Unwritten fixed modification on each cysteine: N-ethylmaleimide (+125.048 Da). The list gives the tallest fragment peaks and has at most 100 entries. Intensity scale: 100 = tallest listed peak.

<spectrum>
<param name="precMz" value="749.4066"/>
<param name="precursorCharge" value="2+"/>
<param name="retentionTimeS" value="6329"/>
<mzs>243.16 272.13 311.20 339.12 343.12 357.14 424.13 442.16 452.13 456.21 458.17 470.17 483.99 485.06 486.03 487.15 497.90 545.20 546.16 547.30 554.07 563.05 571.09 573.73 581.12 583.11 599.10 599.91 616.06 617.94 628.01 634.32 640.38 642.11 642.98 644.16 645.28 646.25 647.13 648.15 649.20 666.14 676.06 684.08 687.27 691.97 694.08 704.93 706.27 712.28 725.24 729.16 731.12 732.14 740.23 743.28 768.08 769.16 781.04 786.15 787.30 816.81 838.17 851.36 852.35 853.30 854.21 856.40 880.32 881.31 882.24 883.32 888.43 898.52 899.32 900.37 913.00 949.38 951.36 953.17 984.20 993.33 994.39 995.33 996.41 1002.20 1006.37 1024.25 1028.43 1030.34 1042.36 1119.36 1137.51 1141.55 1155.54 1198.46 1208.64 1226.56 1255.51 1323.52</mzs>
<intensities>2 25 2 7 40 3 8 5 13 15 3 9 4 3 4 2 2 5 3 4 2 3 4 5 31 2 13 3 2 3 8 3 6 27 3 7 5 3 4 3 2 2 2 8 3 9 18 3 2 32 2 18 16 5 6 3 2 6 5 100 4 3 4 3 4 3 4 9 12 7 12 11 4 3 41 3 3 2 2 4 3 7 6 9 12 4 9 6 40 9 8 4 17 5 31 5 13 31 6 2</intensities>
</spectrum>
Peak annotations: [(243.16, "b2"), (272.13, "y2 or a3"), (339.12, "b4-H2O"), (343.12, "y3"), (357.14, "b4"), (442.16, "a5"), (452.13, "b5-H2O"), (456.21, "y4"), (470.17, "b5"), (581.12, "b6-H2O"), (599.10, "b6"), (642.11, "y5"), (642.98, "y5 isotope"), (694.08, "b7-H2O"), (712.28, "b7"), (729.16, "y6"), (786.15, "y7"), (787.30, "y7 isotope"), (856.40, "b9"), (882.24, "y8-NH3"), (899.32, "y8"), (900.37, "y8 isotope"), (1028.43, "y9"), (1042.36, "b10"), (1137.51, "b11-H2O"), (1141.55, "y10"), (1155.54, "b11"), (1208.64, "b12-H2O"), (1226.56, "b12"), (1255.51, "y12"), (1323.52, "b13")]
Shortlist:
1) ELGGLEIGSWIAPR, 0.99
Calculated mass: 1496.7987 Da
Precursor mass error: -0.1 ppm
Explained intensity: 65%
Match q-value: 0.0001

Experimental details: The digestion used trypsin. Instrument: Orbitrap Fusion Lumos; fragmentation: CID. MS2 resolution: low (0.5 m/z tolerance).